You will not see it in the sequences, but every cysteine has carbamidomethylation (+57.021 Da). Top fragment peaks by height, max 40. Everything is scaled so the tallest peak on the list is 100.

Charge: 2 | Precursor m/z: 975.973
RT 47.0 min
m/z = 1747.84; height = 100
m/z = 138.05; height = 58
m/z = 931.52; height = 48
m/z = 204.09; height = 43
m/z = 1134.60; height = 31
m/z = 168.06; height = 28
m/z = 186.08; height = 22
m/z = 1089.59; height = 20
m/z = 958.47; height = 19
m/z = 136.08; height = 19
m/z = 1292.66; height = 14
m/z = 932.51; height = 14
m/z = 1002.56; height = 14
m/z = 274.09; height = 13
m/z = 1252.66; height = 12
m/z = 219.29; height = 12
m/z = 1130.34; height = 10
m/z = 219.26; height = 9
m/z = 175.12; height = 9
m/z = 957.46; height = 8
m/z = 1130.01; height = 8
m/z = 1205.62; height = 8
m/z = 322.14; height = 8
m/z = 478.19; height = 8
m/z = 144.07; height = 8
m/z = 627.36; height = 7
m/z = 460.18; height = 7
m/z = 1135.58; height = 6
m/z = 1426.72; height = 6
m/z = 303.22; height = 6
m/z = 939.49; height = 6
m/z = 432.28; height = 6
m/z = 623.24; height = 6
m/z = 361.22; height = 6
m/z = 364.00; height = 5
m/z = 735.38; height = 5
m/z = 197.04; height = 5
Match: SAYSSYSAPVSSSLSVR, carrying O-linked sugar of composition HexNAc1 (+203.079 Da) at an undetermined site (confidence 90%)
Interpreted peaks: Imm-Y at 136.08 | ox HexNAc fragment at 138.05 | ox HexNAc fragment at 144.07 | ox HexNAc-2H2O at 168.06 | y(1) at 175.12 | ox HexNAc-H2O at 186.08 | ox HexNAc at 204.09 | b(3) at 322.14 | y(3) at 361.22 | b(5)-H2O at 478.19 | y(9) at 931.52 | y(10) at 1002.56 | y(11) at 1089.59 | y(12) at 1252.66 | y(14) at 1426.72 | Y0 at 1747.84

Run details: Species of origin: Homo sapiens. Sample details: material: frontal cortex; clinical group: normal. enzyme=trypsin. Instrument used: Q Exactive HF. Fragmentation used: HCD.